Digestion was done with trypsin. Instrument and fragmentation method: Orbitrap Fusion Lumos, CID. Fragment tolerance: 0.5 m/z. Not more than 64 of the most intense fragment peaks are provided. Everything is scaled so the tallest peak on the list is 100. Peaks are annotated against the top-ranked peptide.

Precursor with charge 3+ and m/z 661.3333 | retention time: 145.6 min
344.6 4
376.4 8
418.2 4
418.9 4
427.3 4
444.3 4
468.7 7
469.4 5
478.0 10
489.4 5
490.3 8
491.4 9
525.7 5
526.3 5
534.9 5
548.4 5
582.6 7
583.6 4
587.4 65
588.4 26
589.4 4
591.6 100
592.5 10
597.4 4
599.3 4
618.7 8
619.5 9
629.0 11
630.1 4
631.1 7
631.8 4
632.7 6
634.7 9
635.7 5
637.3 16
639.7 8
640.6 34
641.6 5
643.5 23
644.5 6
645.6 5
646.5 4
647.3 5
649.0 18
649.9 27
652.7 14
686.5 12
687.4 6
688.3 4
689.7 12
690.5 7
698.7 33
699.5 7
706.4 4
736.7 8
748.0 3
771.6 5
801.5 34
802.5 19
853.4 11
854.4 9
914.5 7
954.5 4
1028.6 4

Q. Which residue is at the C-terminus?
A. Arginine, symbol R.

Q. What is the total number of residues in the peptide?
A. The peptide has 16 residues.

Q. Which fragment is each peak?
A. y4 = 490.3, y5 +P = 587.4, y6 +V = 686.5, y7 +D = 801.5, y8 +L = 914.5, y9 +N = 1028.6, b4 = 619.5, b5 +S = 706.4, b6 +F = 853.4, b7 +T = 954.5, b7++ = 478.0, b8++ +N = 534.9, b9++ +L = 591.6, b10++ +D = 649.0, b11++ +V = 698.7, b11-H2O++ = 689.7, y5 iso1 = 588.4, y6 iso1 = 687.4, y7 iso1 = 802.5

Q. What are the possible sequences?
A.
* [TMT6plex]-GGQM[Oxidation]SFTNLDVPSLDR (high, 99%)